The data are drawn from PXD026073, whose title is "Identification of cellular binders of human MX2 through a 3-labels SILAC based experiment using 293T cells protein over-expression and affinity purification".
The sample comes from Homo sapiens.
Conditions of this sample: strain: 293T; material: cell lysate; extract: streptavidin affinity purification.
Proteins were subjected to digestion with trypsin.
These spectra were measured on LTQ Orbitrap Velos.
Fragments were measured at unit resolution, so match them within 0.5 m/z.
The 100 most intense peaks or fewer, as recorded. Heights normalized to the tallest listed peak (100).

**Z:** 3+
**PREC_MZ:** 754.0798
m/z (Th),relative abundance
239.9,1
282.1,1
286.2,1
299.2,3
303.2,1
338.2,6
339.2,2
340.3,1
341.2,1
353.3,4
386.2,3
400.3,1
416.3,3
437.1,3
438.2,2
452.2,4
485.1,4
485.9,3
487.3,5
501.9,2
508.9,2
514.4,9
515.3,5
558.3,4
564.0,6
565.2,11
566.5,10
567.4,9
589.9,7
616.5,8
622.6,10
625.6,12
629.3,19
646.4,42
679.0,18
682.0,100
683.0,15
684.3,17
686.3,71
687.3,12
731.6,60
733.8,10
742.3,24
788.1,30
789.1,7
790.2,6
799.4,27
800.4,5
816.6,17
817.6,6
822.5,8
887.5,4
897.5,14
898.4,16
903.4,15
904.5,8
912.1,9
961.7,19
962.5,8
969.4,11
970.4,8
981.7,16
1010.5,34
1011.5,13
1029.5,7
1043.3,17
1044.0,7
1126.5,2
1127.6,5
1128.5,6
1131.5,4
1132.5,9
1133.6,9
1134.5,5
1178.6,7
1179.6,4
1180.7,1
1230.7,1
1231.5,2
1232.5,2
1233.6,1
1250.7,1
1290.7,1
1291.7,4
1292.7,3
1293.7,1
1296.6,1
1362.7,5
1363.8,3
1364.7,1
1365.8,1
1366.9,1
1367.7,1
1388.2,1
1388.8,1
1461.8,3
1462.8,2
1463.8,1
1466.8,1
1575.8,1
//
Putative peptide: ALGVEQDLALPAIAVIGDQSSGK[+8.0142] (confidence 0.99)
Formula: C92[13C]6H166N24[15N]2O34; Precursor error: -1.2 ppm; Intensity explained: 60%; Measured neutral mass: 2259.218 Da; Residues the ladder does not order: A1-V4, E5-A9, P11-A12, S21-K23
Fragment annotation:
- y3, 299.2
- b4, 341.2
- y4, 386.2
- b5-H2O, 452.2
- y5, 514.4
- b12 2+, 589.9
- y6, 629.3
- b13 2+, 646.4
- b14 2+, 682.0
- y7, 686.3
- y7 13C, 687.3
- b15 2+, 731.6
- b16 2+, 788.1
- y8, 799.4
- y8 13C, 800.4
- b17 2+, 816.6
- b9, 897.5
- y9, 898.4
- y10, 969.4
- y10 13C, 970.4
- b20 2+, 981.7
- b10, 1010.5
- b10 13C, 1011.5
- y21-H2O 2+, 1029.5
- b12, 1178.6
- b12 13C, 1179.6
- b13, 1291.7
- b13 13C, 1292.7
- b14, 1362.7
- b15, 1461.8
- b15 13C, 1462.8